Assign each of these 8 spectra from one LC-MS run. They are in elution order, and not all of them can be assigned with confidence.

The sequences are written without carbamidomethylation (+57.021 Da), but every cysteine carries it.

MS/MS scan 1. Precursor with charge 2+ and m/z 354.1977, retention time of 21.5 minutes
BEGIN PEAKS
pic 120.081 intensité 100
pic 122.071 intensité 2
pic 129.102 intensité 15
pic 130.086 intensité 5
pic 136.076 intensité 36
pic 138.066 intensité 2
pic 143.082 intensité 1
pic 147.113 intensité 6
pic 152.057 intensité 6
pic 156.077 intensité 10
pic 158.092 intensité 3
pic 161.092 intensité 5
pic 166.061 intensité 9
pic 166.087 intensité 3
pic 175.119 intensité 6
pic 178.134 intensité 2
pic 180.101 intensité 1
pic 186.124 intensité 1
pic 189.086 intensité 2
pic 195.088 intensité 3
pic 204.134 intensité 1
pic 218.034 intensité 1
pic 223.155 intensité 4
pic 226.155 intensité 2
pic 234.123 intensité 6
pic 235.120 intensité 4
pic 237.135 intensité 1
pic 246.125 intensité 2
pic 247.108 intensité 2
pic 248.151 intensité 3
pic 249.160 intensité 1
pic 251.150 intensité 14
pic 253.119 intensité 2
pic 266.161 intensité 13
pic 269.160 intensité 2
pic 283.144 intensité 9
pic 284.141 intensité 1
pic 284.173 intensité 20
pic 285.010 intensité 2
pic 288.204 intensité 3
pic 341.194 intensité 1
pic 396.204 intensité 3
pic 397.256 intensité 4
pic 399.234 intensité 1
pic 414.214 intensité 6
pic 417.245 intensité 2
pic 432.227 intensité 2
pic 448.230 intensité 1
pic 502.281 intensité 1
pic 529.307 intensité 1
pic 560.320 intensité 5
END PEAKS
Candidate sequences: no reliable match

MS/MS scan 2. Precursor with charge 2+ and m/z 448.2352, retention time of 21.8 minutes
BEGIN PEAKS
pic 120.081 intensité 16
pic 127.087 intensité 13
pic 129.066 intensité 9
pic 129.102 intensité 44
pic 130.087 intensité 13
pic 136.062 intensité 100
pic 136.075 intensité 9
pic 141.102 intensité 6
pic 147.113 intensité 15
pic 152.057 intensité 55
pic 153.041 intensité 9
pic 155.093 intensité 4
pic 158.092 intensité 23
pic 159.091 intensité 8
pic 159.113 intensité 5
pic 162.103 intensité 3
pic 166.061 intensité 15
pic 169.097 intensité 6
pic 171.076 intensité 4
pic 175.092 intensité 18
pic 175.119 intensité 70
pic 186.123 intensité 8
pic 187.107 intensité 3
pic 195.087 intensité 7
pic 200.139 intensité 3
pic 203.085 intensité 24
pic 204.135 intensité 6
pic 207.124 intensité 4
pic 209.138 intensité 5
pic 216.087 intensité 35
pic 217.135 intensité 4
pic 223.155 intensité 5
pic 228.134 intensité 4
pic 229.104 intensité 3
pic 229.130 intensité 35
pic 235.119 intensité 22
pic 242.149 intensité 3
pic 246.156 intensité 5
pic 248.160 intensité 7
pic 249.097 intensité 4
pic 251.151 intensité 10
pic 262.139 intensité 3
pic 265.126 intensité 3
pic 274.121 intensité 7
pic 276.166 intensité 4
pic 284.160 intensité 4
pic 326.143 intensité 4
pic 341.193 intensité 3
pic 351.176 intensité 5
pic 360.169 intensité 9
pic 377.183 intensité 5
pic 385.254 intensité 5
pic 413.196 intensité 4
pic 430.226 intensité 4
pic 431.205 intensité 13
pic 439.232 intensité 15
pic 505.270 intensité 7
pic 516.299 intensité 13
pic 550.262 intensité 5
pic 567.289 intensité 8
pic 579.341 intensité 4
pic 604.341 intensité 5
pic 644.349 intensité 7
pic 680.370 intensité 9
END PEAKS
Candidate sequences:
* TNLQYTR: 85%
Elemental formula: C38H62N12O13; Calculated mass: 894.4559 Da; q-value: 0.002; Source protein: Macrolide-specific efflux protein (macA, B4EV79); Residues: 179-185
Explained peaks: 175.119 (y1) | 276.166 (y2) | 439.232 (y3) | 567.289 (y4) | 680.370 (y5) | 158.092 (y1-NH3) | 550.262 (y4-NH3) | 136.075 (imm. Y)

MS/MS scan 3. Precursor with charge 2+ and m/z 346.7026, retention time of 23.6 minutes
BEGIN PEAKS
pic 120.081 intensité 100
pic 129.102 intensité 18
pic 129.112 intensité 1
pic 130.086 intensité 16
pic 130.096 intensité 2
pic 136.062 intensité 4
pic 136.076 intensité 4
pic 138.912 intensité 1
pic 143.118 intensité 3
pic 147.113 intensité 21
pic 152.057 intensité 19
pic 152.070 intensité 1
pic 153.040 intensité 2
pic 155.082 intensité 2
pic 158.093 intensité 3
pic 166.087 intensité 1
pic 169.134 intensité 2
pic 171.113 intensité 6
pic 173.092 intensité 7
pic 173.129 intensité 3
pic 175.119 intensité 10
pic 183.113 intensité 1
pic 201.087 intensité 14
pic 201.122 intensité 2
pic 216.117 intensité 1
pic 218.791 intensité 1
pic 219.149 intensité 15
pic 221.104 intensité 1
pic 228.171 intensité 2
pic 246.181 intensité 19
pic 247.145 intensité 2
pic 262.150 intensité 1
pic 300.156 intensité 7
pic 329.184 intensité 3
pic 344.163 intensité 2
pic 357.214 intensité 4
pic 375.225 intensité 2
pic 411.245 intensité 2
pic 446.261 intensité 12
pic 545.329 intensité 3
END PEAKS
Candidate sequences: none found

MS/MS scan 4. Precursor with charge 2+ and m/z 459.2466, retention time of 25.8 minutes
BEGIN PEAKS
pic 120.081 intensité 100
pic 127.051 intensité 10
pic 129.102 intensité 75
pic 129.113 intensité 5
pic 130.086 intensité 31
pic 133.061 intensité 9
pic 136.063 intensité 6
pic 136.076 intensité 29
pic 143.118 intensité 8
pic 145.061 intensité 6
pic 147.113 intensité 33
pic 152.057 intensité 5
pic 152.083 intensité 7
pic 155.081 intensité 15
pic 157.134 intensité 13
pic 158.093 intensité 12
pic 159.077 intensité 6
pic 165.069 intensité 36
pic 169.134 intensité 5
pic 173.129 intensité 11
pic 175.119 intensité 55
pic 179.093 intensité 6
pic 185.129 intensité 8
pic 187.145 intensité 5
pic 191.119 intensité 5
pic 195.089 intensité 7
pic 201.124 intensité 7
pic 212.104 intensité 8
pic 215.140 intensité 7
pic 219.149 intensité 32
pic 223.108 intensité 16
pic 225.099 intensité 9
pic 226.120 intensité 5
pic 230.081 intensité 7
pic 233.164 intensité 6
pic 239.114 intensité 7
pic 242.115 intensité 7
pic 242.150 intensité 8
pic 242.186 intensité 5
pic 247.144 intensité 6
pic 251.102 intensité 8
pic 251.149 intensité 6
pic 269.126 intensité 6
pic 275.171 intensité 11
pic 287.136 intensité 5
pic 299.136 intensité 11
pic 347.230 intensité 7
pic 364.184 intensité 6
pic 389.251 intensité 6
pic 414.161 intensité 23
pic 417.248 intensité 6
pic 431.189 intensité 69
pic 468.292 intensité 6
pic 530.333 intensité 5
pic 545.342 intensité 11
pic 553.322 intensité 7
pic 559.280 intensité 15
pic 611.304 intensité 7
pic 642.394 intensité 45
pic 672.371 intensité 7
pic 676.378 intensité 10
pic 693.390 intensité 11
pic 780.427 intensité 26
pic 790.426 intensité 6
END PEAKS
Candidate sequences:
* HSYLLER: 90%
Elemental formula: C41H64N12O12; Calculated mass: 916.4767 Da; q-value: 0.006; Source protein: endopeptidase La (PMI0783, B4EVD4); Residues: 318-324
Explained peaks: 175.119 (y1) | 417.248 (y3) | 530.333 (y4) | 693.390 (y5) | 780.427 (y6) | 225.099 (b2) | 158.093 (y1-NH3) | 287.136 (y2-NH3) | 129.113 (imm. R) | 136.076 (imm. Y)

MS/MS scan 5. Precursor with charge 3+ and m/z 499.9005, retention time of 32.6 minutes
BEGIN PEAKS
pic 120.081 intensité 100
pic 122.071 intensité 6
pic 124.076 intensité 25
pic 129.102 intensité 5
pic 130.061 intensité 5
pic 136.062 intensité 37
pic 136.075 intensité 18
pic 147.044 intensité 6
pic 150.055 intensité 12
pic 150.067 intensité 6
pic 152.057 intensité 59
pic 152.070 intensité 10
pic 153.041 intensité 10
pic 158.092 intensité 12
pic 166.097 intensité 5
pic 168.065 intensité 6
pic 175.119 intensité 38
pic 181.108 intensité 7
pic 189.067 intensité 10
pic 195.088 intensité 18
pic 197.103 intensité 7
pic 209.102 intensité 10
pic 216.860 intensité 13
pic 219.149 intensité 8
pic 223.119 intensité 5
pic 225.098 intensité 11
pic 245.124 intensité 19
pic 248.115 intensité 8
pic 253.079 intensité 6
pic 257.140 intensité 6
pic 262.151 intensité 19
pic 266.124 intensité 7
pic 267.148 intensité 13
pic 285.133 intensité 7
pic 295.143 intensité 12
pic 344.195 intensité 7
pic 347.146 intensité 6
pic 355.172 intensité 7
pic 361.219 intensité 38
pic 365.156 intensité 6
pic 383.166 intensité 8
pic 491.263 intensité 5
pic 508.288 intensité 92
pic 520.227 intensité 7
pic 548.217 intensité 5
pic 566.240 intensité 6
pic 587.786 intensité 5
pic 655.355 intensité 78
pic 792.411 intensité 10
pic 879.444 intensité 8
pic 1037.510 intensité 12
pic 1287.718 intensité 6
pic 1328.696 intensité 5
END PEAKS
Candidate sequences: unknown

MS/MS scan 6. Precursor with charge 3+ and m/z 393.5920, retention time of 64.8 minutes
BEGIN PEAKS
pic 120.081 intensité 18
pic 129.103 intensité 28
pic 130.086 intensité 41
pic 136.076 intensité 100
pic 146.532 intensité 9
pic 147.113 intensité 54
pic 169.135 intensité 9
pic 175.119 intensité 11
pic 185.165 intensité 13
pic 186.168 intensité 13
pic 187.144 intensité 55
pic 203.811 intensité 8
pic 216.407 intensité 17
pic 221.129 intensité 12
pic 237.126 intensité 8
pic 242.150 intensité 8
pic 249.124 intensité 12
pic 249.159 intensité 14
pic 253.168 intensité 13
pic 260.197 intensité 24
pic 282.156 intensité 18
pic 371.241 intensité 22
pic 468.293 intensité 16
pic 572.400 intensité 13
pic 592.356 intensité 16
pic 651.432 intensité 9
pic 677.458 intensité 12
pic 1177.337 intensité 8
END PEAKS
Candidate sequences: not identified

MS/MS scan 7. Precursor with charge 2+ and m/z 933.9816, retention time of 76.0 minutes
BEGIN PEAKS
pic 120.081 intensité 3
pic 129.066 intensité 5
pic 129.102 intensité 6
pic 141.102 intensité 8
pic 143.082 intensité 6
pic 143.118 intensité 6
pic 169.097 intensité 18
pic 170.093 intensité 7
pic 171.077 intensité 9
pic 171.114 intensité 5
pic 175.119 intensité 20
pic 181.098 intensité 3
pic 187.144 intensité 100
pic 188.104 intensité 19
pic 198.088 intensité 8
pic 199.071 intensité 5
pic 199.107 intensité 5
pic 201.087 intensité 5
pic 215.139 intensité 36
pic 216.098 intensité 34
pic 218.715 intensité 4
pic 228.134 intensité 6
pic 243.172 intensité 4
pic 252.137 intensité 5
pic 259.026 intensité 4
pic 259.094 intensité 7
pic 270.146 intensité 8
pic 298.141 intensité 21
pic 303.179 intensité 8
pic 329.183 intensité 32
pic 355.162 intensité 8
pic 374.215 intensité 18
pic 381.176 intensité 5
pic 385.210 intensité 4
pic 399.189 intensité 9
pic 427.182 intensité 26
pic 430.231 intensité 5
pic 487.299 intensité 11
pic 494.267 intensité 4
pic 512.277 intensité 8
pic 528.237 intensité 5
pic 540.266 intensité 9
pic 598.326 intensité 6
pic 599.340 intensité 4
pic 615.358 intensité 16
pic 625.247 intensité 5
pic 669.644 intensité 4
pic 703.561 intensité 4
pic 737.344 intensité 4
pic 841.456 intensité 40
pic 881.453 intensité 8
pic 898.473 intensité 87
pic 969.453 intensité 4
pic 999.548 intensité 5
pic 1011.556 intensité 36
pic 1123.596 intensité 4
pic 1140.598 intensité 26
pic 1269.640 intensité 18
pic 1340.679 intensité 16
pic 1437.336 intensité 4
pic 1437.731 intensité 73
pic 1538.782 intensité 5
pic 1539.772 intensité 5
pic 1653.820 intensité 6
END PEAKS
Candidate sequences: unidentified

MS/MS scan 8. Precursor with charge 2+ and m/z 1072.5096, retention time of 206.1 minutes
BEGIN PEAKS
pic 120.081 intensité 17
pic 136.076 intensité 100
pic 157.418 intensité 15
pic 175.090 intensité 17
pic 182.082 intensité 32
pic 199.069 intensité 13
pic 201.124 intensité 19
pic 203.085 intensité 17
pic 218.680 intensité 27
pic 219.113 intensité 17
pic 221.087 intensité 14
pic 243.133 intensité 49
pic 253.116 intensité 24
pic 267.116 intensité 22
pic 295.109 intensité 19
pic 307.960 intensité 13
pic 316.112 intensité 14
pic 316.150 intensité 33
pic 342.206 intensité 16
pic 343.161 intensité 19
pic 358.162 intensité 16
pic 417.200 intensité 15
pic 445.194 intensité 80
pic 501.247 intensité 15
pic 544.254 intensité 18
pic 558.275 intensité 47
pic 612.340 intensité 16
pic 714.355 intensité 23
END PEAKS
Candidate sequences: unidentified

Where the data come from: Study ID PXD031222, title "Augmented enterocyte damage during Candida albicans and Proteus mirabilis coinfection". The study's record names Candida albicans and Proteus mirabilis HI4320. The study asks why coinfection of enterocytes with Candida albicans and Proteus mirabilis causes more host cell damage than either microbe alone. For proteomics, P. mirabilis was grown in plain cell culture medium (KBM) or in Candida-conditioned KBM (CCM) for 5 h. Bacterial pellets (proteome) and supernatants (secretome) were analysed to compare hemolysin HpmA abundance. The sample: strain: HI4320; medium: KBM cell culture medium; treatment: none (unconditioned medium); time: 5 h. Peptides were produced with trypsin as the protease. What were the spectra measured on? Q Exactive HF.